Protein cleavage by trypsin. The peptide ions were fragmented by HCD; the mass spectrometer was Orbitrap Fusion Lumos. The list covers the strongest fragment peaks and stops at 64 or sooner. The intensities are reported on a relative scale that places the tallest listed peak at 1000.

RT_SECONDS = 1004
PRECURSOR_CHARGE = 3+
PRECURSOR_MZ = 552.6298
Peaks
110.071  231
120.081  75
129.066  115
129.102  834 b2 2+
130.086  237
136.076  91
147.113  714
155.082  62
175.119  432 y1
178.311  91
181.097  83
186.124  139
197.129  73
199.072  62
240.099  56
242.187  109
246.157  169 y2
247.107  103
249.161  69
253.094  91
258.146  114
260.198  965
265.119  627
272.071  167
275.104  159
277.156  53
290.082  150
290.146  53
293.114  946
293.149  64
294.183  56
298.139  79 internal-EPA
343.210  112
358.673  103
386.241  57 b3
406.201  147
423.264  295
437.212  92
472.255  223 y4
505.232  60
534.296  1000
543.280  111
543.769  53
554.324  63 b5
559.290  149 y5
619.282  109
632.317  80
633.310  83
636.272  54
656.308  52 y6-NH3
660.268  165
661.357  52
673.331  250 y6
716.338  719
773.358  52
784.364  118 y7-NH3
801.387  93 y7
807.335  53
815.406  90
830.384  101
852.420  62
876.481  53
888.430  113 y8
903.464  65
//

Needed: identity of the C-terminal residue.
Arginine, R.

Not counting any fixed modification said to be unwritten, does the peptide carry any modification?
No modification to report.

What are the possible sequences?
1. KKEPAITSQNSPEAR (prob. 0.99)

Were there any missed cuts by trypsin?
Yes, 2: after K1 and K2.